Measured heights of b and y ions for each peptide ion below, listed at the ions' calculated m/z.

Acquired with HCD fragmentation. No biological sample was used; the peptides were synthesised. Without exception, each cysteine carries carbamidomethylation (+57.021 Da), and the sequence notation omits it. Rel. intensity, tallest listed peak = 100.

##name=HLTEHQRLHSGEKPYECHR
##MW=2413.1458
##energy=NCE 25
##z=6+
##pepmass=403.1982
156.593	6.3 = y2++
175.119	28.9 = y1+
236.608	18.0 = y3++
251.150	31.1 = b2+
287.794	88.3 = y6+++
301.491	4.9 = b7+++
309.653	6.3 = b5++
312.178	19.9 = y2+
330.492	4.5 = y7+++
352.198	7.6 = b3+
382.661	41.4 = y5++
384.872	10.0 = b9+++
413.883	16.0 = b10+++
421.524	17.2 = y10+++
431.187	100.0 = y6++
432.890	18.3 = b11+++
451.733	13.1 = b7++
472.209	25.3 = y3+
475.904	60.2 = b12+++
481.241	23.6 = b4+
508.275	10.2 = b8++
518.603	26.0 = b13+++
576.805	10.4 = b9++
588.267	8.4 = y9++
601.251	26.7 = y4+
631.783	7.5 = y10++
648.831	5.4 = b11++
713.353	17.1 = b12++
764.314	25.9 = y5+
861.367	8.1 = y6+

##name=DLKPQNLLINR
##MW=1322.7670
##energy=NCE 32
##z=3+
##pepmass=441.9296
175.119	16.9 = y1+
201.627	1.5 = y3++
229.118	8.6 = b2+
258.169	1.9 = y4++
289.162	19.2 = y2+
291.666	1.8 = b5++
348.687	5.0 = b6++
357.213	2.1 = b3+
402.246	100.0 = y3+
405.229	1.3 = b7++
435.761	0.2 = y7++
484.288	6.0 = y8++
515.330	88.5 = y4+
518.313	0.4 = b9++
548.335	17.0 = y9++
582.325	12.8 = b5+
628.414	10.6 = y5+
696.367	29.5 = b6+
742.457	6.3 = y6+
809.452	7.6 = b7+
870.516	2.3 = y7+
922.536	0.7 = b8+
967.568	4.3 = y8+

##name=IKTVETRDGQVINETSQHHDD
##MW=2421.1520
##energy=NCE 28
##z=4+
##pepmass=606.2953
134.045	12.4 = y1+
242.186	22.1 = b2+
249.072	4.6 = y2+
343.234	5.7 = b3+
369.644	3.0 = y6++
386.131	5.7 = y3+
420.168	8.1 = y7++
523.190	6.7 = y4+
541.710	10.2 = y9++
564.804	14.4 = b10++
614.338	27.4 = b11++
617.945	6.1 = y16+++
660.960	5.8 = y17+++
670.880	8.3 = b12++
693.982	18.1 = y18+++
725.370	3.9 = b19+++
727.665	100.0 = y19+++
738.280	22.1 = y6+
770.363	21.7 = y20+++
792.423	8.1 = b14++
839.328	12.7 = y7+
968.370	5.5 = y8+
990.936	12.8 = y17++
1082.413	22.1 = y9+